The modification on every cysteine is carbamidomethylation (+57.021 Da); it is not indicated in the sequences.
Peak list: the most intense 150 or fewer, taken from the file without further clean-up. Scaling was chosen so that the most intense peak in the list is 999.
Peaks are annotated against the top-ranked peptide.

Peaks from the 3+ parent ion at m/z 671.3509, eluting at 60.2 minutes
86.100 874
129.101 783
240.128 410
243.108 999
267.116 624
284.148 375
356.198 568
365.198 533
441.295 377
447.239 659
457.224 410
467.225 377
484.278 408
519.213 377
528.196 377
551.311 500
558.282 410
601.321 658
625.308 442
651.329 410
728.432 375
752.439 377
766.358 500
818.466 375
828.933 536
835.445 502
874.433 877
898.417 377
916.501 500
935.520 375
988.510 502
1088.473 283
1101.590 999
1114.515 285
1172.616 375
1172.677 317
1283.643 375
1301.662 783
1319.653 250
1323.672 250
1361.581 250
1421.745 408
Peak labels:
86.100,immonium L/I
243.108,b2
356.198,b3
447.239,y3
467.225,b5-NH3
558.282,y4-H2O
651.329,y11++
828.933,y15++
874.433,y7
988.510,y8
1101.590,y9
1172.616,y10
1283.643,y11-H2O
1301.662,y11
1323.672,b13
Sequence: NQIGANIEALNNALEHYK
Conf.: 90%
Other contenders: none
Modified residues: none
Chemical formula: C87H138N26O29
Matched intensity: 44%
Residues whose order the peaks leave open: N1-Q2, G4-I7, N12-A13, L14-E15, H16-K18

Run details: Sample conditions: organism: Helicobacter pylori. Protease used: trypsin.